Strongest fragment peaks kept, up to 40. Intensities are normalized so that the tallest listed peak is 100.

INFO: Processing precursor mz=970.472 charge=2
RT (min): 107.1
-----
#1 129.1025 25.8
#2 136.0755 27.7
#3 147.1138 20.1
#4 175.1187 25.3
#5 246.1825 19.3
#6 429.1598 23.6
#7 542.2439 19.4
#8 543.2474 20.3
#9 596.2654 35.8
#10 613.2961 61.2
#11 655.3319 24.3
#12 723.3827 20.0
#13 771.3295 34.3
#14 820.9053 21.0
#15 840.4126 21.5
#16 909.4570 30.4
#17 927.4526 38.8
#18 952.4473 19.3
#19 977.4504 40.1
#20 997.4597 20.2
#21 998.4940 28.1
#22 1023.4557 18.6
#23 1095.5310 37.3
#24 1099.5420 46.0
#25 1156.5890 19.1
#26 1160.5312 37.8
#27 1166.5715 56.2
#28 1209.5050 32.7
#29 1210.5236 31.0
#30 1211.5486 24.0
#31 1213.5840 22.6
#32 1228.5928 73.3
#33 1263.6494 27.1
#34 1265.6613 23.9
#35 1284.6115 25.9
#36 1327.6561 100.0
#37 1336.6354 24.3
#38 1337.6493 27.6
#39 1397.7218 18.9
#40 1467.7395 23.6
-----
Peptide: DLNGNVVETASSNVFM[+15.9949]VK
ID confidence: good
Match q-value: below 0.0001 | Precursor neutral mass: 1938.929 Da | Stretches of unproven order: D1-V6, S12-M16
Annotation: y_1-18 at 129.1025, y_1 at 147.1138, y_2 at 246.1825, b_6-17 at 596.2654, b_6 at 613.2961, y_12-18^2+ at 655.3319, y_7 at 840.4126, y_8-18 at 909.4570, y_8 at 927.4526, y_9 at 998.4940, y_10 at 1099.5420, y_11-17 at 1211.5486, y_11 at 1228.5928, y_12-64 at 1263.6494, y_12 at 1327.6561

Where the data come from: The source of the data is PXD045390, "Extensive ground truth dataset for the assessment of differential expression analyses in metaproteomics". enzyme=trypsin. Fragmentation: HCD; instrument: Orbitrap Exploris 480.